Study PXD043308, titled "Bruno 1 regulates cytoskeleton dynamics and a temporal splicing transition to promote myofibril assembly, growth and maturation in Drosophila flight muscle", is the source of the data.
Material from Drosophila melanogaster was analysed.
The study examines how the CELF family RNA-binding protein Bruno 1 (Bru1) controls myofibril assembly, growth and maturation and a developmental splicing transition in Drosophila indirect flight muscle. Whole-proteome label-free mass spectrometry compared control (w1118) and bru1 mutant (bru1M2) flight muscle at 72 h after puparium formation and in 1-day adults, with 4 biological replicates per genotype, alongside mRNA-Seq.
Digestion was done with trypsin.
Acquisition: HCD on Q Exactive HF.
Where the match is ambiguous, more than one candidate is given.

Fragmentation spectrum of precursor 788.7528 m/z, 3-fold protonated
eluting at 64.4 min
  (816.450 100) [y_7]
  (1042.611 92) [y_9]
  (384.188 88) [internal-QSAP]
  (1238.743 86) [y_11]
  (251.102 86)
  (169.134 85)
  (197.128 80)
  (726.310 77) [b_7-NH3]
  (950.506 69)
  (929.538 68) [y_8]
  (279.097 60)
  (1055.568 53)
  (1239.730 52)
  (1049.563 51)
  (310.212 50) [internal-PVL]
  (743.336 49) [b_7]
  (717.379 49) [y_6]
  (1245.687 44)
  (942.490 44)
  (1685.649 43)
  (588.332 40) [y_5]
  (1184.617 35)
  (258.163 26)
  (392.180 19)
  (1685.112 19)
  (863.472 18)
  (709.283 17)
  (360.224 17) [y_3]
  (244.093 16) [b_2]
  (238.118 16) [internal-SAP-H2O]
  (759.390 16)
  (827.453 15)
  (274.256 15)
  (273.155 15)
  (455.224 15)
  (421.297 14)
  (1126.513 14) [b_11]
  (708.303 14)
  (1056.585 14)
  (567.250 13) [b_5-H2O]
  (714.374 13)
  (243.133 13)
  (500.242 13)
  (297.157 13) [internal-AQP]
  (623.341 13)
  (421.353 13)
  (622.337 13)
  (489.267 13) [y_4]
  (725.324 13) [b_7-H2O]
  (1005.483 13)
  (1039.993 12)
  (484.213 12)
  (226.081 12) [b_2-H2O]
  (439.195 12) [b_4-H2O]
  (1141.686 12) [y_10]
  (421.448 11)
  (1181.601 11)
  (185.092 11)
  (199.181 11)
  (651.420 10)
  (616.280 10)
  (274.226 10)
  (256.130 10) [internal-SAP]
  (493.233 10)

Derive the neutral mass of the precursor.
Taking the proton mass 1.00728 off the m/z and then multiplying by 3 gives 2363.237 Da.

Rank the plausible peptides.
ENVNQSAPSAQPVLIVEVENVK - near certain, 99%

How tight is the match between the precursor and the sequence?
m/z (calc) = 788.7517; error = +1.4 ppm.

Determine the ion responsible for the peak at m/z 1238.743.
The signal at m/z 1238.743 is annotated y_11: the last 11 residues (PVLIVEVENVK), charge 1+.

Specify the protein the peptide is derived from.
Lon protease homolog, mitochondrial (Lon, Q7KUT2), residues 299 to 320.

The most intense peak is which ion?
m/z 816.450 corresponds to y_7, i.e. the last 7 residues (VEVENVK), charge 1+.